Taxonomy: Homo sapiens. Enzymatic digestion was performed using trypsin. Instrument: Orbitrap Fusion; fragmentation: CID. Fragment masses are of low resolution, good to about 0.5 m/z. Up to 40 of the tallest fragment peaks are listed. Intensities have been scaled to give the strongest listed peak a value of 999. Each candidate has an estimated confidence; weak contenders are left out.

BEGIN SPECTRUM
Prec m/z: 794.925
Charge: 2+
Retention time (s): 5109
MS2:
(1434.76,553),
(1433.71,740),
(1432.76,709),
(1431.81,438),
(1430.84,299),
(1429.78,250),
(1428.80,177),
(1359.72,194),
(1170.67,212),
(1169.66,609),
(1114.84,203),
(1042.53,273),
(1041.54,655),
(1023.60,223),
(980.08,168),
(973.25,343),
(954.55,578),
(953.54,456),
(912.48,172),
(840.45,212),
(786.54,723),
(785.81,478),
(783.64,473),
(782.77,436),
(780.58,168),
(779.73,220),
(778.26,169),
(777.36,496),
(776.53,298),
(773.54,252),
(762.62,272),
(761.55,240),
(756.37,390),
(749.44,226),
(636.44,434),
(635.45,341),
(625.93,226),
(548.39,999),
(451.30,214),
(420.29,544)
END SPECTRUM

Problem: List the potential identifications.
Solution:
1. (tmtpro)-DSEGFNSPK(tmtpro) [high]

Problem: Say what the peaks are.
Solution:
mz,ion
420.29,b1
451.30,y1
548.39,y2
635.45,y3
636.44,b3
749.44,y4
785.81,parent-H2O²⁺
840.45,b5
953.54,y6
954.55,b6
1023.60,b7-H2O
1041.54,b7
1042.53,b7 iso1
1169.66,y8
1170.67,y8 iso1

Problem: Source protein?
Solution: Centriolar coiled-coil protein of 110 kDa (CCP110, O43303), residues 164 to 172.

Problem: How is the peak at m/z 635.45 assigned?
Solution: m/z 635.45 is identified as y3, representing the last 3 residues (SPK), charge 1+.

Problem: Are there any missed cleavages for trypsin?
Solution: It has none.